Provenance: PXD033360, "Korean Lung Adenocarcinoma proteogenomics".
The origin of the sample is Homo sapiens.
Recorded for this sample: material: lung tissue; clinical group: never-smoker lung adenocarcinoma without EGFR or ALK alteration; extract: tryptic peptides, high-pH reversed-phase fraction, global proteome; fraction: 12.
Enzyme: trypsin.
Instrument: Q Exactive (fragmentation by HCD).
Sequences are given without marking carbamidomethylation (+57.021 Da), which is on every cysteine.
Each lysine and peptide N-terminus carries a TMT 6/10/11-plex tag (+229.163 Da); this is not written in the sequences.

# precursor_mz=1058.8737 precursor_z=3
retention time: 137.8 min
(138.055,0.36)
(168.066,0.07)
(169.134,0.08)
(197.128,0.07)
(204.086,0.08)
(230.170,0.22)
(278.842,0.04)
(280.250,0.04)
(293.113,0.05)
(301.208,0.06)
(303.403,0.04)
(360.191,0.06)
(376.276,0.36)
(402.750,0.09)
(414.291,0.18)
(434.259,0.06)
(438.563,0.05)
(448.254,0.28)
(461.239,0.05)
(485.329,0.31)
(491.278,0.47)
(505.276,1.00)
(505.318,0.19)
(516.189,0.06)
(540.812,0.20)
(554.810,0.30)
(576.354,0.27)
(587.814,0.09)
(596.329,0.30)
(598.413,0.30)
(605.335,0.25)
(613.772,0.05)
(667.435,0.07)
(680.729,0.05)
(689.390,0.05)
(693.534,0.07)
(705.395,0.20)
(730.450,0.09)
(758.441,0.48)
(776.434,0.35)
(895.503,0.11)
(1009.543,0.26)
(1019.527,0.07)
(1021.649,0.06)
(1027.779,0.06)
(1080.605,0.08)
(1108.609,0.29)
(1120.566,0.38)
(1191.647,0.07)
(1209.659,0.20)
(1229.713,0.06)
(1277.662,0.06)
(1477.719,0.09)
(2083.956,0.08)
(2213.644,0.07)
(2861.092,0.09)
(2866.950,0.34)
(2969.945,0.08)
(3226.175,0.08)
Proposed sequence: AIALCHNVTPVYESNGVTDQAEAEK
Estimated confidence: confident
Modified residues: only the fixed ones | Elemental formula: C131[13C]8H222N34[15N]2O46S | Mass error: -2.4 ppm | Explained intensity: 70% | Bond coverage: 17 of 24 | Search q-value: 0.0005 | Residues whose order the peaks leave open: P10-E13, S14-V17, D19-Q20
Marked peaks:
505.28,b7++
758.44,b5+
1120.57,y8+
376.28,y1+
776.43,y5+
485.33,b3+
598.41,b4+
554.81,b8++
596.33,b9-H2O++
1108.61,b8+
448.25,b6++
576.35,y3+
1009.54,b7+
605.34,b9++
230.17,tag ion
705.40,y4+
1209.66,b9+
505.32,y2+
414.29,b2+
895.50,b6+
730.45,a5+
1477.72,y12+
169.13,int(PV-CO)
1191.65,b9-H2O+
1019.53,y7+
197.13,int(PV)
360.19,int(PVY)
301.21,b1+
461.24,int(TPVY)
293.11,int(YE)